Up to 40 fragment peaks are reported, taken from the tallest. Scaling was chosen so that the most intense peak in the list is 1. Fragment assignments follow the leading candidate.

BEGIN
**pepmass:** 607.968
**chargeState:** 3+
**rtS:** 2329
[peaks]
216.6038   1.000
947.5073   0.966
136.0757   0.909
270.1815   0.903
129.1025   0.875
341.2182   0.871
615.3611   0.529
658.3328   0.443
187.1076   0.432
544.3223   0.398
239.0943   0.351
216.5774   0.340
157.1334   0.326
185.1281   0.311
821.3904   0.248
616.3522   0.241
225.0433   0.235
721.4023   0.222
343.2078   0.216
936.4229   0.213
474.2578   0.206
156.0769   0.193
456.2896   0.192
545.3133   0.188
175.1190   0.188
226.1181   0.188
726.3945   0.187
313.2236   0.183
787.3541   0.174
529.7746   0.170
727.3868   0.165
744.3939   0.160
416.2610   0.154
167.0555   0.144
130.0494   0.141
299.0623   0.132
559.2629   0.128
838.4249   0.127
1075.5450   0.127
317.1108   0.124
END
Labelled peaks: 343.21: y3 +PRA, 456.29: y4 +L, 721.40: y7 +GAH, 947.51: y9 +PE, 474.26: y9++, 1075.55: y10 +Q, 185.13: b2 +IA, 529.77: y10-NH3++, 157.13: a2
Sequences that fit:
#1 IADENGFQPEGAHLPRA: 90%
Modifications: none
Calculated monoisotopic mass: 1820.8806 Da
Matched intensity: 21%
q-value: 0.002
Measured neutral mass: 1820.882 Da
Order not fixed by the main ion series: I1-A2, D3-F7, P9-E10, G11-H13, P15-A17

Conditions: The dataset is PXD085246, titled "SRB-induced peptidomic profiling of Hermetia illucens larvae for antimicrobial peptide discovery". Derived from Hermetia illucens. Recorded for this sample: material: whole larvae; time: fifth-instar larvae, 24 h after challenge; treatment: untreated control; extract: 8 M urea lysate, ultrafiltration filtrate (peptides). The peptides were not produced by a protease digestion step. Fragmentation by HCD; spectra measured on Q Exactive HF-X.